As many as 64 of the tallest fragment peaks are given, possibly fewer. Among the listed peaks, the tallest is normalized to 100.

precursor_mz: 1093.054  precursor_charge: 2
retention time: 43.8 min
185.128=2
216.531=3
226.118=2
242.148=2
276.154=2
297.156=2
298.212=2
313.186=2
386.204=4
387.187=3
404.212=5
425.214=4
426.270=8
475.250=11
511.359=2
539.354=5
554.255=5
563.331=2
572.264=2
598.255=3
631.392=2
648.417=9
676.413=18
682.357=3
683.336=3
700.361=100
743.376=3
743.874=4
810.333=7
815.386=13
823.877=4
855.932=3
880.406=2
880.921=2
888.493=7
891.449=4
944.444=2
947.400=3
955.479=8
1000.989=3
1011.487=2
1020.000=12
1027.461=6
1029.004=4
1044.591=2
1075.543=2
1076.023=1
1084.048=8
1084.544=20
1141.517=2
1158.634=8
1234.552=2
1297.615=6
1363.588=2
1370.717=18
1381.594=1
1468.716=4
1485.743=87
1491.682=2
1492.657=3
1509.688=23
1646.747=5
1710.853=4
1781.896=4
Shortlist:
1. LALQLHPDRNPDDPQAQEK (prob. 99%)
Modified residues: none
Molecular formula: C93H149N29O32
Monoisotopic mass: 2184.0923 Da
Matched intensity: 92%
Bond coverage: 14 of 18
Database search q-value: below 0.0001
Species: Mus musculus
Stretches of unproven order: L1-A2, P7-D8, P11-D12, P14-Q15
Annotation: 185.13 -> b2, 226.12 -> int PQ, 242.15 -> int LQ, 276.15 -> y2, 297.16 -> int PQA, 298.21 -> b3, 313.19 -> int ALQ, 386.20 -> y3-H2O, 387.19 -> y3-NH3, 404.21 -> y3, 425.21 -> int PQAQ, 426.27 -> b4, 475.25 -> y4, 511.36 -> a5, 539.35 -> b5, 554.26 -> int PQAQE, 648.42 -> a6, 676.41 -> b6, 682.36 -> y6-H2O, 683.34 -> y6-NH3, 700.36 -> y6, 743.38 -> b13++, 743.87 -> b13++ 13C, 815.39 -> y7, 823.88 -> y14++, 855.93 -> b15++, 888.49 -> b8, 891.45 -> b16++, 944.44 -> y16++, 955.48 -> b17++, 1000.99 -> y17++, 1011.49 -> b18-NH3++, 1020.00 -> b18++, 1027.46 -> y9, 1044.59 -> b9, 1084.05 -> p-H2O++, 1084.54 -> p-NH3++, 1141.52 -> y10, 1158.63 -> b10, 1297.62 -> y11, 1370.72 -> b12, 1468.72 -> b13-NH3, 1485.74 -> b13, 1491.68 -> y13-H2O, 1492.66 -> y13-NH3, 1509.69 -> y13, 1646.75 -> y14, 1710.85 -> b15, 1781.90 -> b16

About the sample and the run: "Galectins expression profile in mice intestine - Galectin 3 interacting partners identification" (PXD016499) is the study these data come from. The sample analysed here came from Mus musculus. The study asks whether glycolipid- and galectin-driven (GL-Lect) endocytosis operates in mouse intestinal enterocytes. Galectins in jejunum enterocyte lysates were enriched with lactose beads and identified by MS. His-tagged galectin-3 bound to jejunum (versus PBS alone) was pulled down with Ni-NTA to identify its binding partners. Sample conditions: strain: C57BL/6; material: jejunum enterocytes. The proteins underwent trypsin digestion. Fragmentation technique: HCD.